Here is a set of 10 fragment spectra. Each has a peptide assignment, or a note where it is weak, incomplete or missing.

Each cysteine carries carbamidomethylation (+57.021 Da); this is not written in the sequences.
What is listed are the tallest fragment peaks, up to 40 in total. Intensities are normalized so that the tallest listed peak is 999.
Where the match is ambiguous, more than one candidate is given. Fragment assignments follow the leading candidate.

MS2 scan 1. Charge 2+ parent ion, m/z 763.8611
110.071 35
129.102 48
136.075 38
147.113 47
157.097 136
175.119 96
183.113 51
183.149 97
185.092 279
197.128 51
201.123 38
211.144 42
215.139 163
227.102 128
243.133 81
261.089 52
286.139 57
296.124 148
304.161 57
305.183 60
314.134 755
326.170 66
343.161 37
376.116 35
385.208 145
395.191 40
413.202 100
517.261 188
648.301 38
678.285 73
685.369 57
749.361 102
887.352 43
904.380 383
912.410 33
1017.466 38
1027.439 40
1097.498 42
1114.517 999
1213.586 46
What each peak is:
175.119 → y1 +R
304.161 → y2 +E
678.285 → y5 +MNE
904.380 → y7 +PE
1017.466 → y8 +I
1114.517 → y9 +P
1213.586 → y10 +V
185.092 → b2 +SP
314.134 → b3 +E
413.202 → b4 +V
887.352 → y7-NH3
1097.498 → y9-NH3
296.124 → b3-H2O
395.191 → b4-H2O
157.097 → a2
286.139 → a3
385.208 → a4
183.149 → int. PI-CO
197.128 → int. VP
211.144 → int. PI
227.102 → int. PE
261.089 → int. EM
326.170 → int. PEV
Best candidate: SPEVPIPEMNEER - 99%
From protein: La protein homolog (LOC118273541, A0A2H1VAV5)
Residues whose order the peaks leave open: S1-P2, P7-E8, M9-E11

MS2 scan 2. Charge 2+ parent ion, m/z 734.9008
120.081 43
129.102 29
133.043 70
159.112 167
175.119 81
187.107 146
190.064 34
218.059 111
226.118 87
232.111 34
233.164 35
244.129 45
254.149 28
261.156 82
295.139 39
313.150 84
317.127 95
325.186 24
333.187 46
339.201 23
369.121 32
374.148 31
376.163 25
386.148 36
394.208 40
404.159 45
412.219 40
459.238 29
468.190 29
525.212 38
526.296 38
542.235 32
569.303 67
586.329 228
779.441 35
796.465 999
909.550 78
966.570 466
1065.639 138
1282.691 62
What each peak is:
175.119 → y1 +R
333.187 → y3 +SA
586.329 → y6 +PGV
796.465 → y8 +PL
909.550 → y9 +L
966.570 → y10 +G
1065.639 → y11 +V
1282.691 → y13 +GC
187.107 → b2 +SV
244.129 → b3 +G
404.159 → b4 +C
569.303 → y6-NH3
779.441 → y8-NH3
226.118 → b3-H2O
386.148 → b4-H2O
542.235 → b6-H2O
159.112 → a2
376.163 → a4
190.064 → int. GC-CO
218.059 → int. GC
254.149 → int. PGV
317.127 → int. VGC
374.148 → int. GCVG
412.219 → int. PGVSA
133.043 → imm. C(cam)
Best candidate: SVGCVGLPLPGVSAR - 99%
Residues whose order the peaks leave open: S1-V2, P8-L9, P10-V12, S13-A14

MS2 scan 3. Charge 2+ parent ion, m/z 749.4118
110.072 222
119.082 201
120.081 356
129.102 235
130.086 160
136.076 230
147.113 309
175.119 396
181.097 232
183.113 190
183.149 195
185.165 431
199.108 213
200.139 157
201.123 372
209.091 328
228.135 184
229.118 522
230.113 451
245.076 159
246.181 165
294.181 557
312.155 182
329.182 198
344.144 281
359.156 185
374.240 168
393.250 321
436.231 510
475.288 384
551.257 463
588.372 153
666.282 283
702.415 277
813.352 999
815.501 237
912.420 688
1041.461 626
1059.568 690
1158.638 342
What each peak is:
147.113 → y1 +K
246.181 → y2 +V
374.240 → y3 +Q
475.288 → y4 +T
588.372 → y5 +L
702.415 → y6 +N
815.501 → y7 +L
1059.568 → y9 +DE
1158.638 → y10 +V
129.102 → y1-H2O
130.086 → y1-NH3
209.091 → b2-H2O
199.108 → a2
329.182 → int. NLT
344.144 → int. VDE
Best candidate: EPIVDELNLTQVK - 99%
Residues whose order the peaks leave open: E1-I3, D5-E6

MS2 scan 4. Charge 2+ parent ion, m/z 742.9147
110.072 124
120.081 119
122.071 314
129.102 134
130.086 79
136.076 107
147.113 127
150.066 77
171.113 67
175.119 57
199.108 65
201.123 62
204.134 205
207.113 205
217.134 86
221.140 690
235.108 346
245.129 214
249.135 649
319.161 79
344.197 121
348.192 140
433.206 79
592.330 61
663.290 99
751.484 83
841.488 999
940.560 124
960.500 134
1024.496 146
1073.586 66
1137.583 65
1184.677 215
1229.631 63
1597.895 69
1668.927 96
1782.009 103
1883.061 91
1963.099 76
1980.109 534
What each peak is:
175.119 → y1 +R
841.488 → y7
940.560 → y8 +V
1184.677 → y10 +PF
344.197 → int. PFV
120.081 → imm. F
Best candidate: VSNPFVPLQVQTR - 90%
From protein: 5'-3' exoribonuclease 1 (LOC118281725, A0A9R0F1X0)
Residues whose order the peaks leave open: V1-N3, P4-F5, P7-T12

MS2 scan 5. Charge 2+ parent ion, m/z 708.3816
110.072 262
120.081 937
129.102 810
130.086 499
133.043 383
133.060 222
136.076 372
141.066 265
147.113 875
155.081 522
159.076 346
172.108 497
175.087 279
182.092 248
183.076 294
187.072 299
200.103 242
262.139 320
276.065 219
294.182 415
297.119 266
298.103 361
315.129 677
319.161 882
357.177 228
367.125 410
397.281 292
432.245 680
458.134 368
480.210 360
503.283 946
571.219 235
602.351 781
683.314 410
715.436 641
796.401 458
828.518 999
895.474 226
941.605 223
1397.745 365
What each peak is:
147.113 → y1 +K
262.139 → y2 +D
319.161 → y3 +G
432.245 → y4 +L
503.283 → y5 +A
602.351 → y6 +V
715.436 → y7 +I
828.518 → y8 +L
941.605 → y9 +I
200.103 → b2 +QA
315.129 → b3 +D
129.102 → y1-H2O
130.086 → y1-NH3
182.092 → b2-H2O
183.076 → b2-NH3
297.119 → b3-H2O
298.103 → b3-NH3
458.134 → b4-NH3
571.219 → b5-NH3
683.314 → b6-H2O
796.401 → b7-H2O
895.474 → b8-H2O
172.108 → a2
159.076 → int. AD-CO
187.072 → int. AD
276.065 → int. DC
357.177 → int. ALGD
397.281 → int. LIVA
133.043 → imm. C(cam)
Best candidate: QADCILIVALGDK - 99%
Residues whose order the peaks leave open: Q1-A2

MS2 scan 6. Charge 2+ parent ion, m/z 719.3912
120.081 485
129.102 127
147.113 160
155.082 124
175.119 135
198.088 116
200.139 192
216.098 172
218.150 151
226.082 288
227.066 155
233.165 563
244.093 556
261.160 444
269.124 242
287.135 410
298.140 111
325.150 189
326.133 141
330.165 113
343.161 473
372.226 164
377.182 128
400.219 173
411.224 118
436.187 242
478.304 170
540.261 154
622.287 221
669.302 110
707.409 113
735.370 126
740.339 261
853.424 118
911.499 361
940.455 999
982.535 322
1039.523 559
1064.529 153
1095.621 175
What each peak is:
147.113 → y1 +K
218.150 → y2 +A
478.304 → y4 +FL
707.409 → y6 +TQ
911.499 → y8 +GF
982.535 → y9 +A
1095.621 → y10 +L
244.093 → b2 +QD
343.161 → b3 +V
129.102 → y1-H2O
200.139 → y2-H2O
226.082 → b2-H2O
227.066 → b2-NH3
325.150 → b3-H2O
326.133 → b3-NH3
216.098 → a2
377.182 → int. FTQ
120.081 → imm. F
Best candidate: QDVLAGFTQFLAK - 99%
Residues whose order the peaks leave open: Q1-D2, G6-F7, T8-Q9, F10-L11

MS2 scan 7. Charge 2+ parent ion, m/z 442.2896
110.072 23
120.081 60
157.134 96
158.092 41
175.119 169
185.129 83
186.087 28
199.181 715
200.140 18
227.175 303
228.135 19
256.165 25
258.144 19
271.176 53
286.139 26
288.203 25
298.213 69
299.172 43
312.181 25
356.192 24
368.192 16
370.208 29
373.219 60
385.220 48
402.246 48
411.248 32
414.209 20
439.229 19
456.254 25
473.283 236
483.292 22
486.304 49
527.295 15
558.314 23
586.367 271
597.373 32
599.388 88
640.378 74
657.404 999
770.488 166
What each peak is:
175.119 → y1 +R
288.203 → y2 +L
402.246 → y3 +N
473.283 → y4 +A
586.367 → y5 +I
657.404 → y6 +A
770.488 → y7 +I
227.175 → b2 +LI
298.213 → b3 +A
158.092 → y1-NH3
271.176 → y2-NH3
385.220 → y3-NH3
456.254 → y4-NH3
640.378 → y6-NH3
199.181 → a2
157.134 → int. IA-CO
185.129 → int. IA
186.087 → int. AN
200.140 → int. NL-CO
228.135 → int. NL
256.165 → int. AIA
299.172 → int. IAN
370.208 → int. AIAN
Best candidate: LIAIANLR - 55% / LLALANLR - 40%

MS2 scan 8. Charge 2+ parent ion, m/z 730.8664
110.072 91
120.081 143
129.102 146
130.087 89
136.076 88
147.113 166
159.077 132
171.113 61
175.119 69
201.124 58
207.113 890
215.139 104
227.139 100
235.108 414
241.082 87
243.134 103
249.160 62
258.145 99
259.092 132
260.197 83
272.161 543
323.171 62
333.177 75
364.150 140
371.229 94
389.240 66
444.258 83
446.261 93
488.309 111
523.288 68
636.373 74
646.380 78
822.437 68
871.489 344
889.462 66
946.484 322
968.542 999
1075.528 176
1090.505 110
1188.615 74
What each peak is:
147.113 → y1 +K
333.177 → y3 +GE
446.261 → y4 +L
646.380 → y6 +SI
871.489 → y8 +PQ
968.542 → y9 +P
235.108 → b2 +SF
364.150 → b3 +E
129.102 → y1-H2O
130.087 → y1-NH3
258.145 → y2-H2O
207.113 → a2
171.113 → int. LG
201.124 → int. SI
241.082 → int. EE-H2O
259.092 → int. EE
323.171 → int. PPQ
371.229 → int. SILG
523.288 → int. PPQSI
636.373 → int. PPQSIL
120.081 → imm. F
Best candidate: SFEEPPQSILGEK - 99%
Residues whose order the peaks leave open: S1-F2, P6-Q7, S8-I9, G11-E12

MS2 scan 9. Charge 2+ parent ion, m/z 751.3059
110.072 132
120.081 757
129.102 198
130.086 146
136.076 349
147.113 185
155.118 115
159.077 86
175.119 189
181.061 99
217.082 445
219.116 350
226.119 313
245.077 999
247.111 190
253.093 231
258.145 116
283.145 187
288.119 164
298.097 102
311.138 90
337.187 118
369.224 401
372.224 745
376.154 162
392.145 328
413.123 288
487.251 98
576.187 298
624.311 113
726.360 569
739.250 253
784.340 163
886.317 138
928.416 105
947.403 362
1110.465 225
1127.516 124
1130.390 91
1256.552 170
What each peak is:
147.113 → y1 +K
372.224 → y3 +PQ
487.251 → y4 +D
624.311 → y5 +H
784.340 → y6 +C
947.403 → y7 +Y
1110.465 → y8 +Y
245.077 → b2 +DE
392.145 → b3 +F
1130.390 → b8
129.102 → y1-H2O
130.086 → y1-NH3
258.145 → y2-NH3
217.082 → a2
226.119 → int. PQ
253.093 → int. HD
283.145 → int. FY-CO
298.097 → int. CH
311.138 → int. FY
413.123 → int. CHD
576.187 → int. YCHD
110.072 → imm. H
120.081 → imm. F
136.076 → imm. Y
Best candidate: DEFYYCHDPQK - 99%
Residues whose order the peaks leave open: D1-E2, P9-Q10

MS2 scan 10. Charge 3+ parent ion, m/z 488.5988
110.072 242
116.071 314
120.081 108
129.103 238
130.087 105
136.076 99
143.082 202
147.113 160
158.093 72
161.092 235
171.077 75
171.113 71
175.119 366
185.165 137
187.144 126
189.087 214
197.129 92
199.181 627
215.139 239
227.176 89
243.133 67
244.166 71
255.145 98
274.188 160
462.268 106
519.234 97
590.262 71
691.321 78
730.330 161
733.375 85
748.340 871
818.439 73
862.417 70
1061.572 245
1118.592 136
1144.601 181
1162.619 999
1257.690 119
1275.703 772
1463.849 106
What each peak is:
175.119 → y1 +R
274.188 → y2 +V
462.268 → y4 +TS
818.439 → y7 +EVQ
1061.572 → y9 +SR
1162.619 → y10 +T
1275.703 → y11 +I
189.087 → b2 +ST
158.093 → y1-NH3
1144.601 → y10-H2O
1257.690 → y11-H2O
171.077 → b2-H2O
161.092 → a2
187.144 → int. TI-CO
197.129 → int. TI-H2O
215.139 → int. TI
Best candidate: STITSREVQTSVR - 99%
From protein: Histone H2B (LOC118278906, A0A9R0DHW5)
Residues whose order the peaks leave open: S1-T2, S5-R6, E7-Q9, T10-S11

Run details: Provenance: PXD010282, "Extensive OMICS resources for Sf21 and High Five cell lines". Species listed for the study: Spodoptera frugiperda and Trichoplusia ni. Enzymatic digestion was performed using trypsin. Fragments with a clear isotope pattern were recalculated as singly charged ions.